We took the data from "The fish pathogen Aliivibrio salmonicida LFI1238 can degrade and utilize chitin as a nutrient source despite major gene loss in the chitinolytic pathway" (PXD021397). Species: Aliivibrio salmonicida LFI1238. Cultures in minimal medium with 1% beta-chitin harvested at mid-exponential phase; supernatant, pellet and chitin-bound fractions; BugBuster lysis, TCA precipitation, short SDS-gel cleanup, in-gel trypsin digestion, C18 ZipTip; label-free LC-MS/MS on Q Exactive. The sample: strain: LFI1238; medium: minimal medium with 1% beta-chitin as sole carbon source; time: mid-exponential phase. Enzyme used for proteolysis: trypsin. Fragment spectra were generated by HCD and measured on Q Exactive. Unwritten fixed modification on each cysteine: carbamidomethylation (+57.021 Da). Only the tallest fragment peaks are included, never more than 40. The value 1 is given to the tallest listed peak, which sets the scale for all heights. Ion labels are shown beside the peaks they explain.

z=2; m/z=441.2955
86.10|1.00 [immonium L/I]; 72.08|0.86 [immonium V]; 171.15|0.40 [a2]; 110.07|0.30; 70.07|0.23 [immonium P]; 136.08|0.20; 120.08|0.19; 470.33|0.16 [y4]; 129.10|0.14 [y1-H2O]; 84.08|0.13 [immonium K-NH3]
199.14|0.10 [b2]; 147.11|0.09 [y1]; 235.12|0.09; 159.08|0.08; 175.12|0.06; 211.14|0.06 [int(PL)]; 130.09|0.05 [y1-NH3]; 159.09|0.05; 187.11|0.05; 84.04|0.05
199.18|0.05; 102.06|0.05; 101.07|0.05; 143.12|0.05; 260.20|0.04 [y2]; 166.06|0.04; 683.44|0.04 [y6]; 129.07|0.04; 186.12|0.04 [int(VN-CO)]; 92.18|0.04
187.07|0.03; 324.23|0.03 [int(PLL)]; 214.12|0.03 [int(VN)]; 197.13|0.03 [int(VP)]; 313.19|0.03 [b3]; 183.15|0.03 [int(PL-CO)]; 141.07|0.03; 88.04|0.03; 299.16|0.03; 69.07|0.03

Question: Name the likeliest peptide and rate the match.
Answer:
1. VVNVPLLK | 99%

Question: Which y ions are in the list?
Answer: y1, y2, y4 and y6.

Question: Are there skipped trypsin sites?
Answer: No site was missed.

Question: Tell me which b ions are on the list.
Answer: b2 and b3.

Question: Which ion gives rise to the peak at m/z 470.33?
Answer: Identity of m/z 470.33: y4 - the last 4 residues (PLLK), charge 1+.